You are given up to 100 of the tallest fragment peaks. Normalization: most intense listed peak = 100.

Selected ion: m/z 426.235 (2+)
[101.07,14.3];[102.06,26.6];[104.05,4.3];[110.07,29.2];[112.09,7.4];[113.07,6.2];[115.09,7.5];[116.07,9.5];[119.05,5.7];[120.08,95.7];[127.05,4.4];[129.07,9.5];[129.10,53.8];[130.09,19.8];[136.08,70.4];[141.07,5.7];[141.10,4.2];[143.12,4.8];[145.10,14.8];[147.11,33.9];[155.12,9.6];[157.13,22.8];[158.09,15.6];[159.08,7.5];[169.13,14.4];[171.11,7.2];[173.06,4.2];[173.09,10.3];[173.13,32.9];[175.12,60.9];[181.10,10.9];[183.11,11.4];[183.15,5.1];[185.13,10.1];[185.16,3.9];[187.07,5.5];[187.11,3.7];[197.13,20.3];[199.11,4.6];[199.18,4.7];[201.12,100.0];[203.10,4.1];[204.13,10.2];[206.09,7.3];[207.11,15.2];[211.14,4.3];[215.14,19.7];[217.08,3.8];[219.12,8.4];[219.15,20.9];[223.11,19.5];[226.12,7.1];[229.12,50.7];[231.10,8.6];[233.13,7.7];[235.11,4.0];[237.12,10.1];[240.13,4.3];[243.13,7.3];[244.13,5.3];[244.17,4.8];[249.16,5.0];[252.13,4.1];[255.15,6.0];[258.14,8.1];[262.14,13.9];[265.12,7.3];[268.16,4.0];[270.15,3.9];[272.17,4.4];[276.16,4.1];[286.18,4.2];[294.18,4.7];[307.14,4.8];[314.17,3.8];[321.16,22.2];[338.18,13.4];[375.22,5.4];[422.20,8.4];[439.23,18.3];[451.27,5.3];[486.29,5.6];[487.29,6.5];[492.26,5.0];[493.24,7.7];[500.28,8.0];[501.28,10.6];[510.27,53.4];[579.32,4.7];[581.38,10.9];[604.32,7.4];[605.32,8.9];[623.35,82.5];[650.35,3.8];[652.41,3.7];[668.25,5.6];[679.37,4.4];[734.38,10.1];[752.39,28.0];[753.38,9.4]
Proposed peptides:
  VEIATYR, 99%
Elemental formula: C38H62N10O12; Theoretical neutral mass: 850.4549 Da; Measured neutral mass: 850.455 Da; Order not shown by the fragments: none
Explained peaks:
102.06  immonium E
112.09  immonium R-NH3
136.08  immonium Y
158.09  y1-NH3
175.12  y1
201.12  a2
229.12  b2
268.16  internal IAT-H2O
286.18  internal IAT
314.17  internal EIA
321.16  y2-NH3
338.18  y2
422.20  y3-NH3
439.23  y3
492.26  y4-H2O
493.24  y4-NH3
510.27  y4
623.35  y5
734.38  y6-H2O
752.39  y6

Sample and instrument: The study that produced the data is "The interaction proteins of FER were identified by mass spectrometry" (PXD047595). The sample was sourced from Arabidopsis thaliana. Proteins were subjected to digestion with trypsin. Note that the data were acquired on Q Exactive Plus with HCD fragmentation.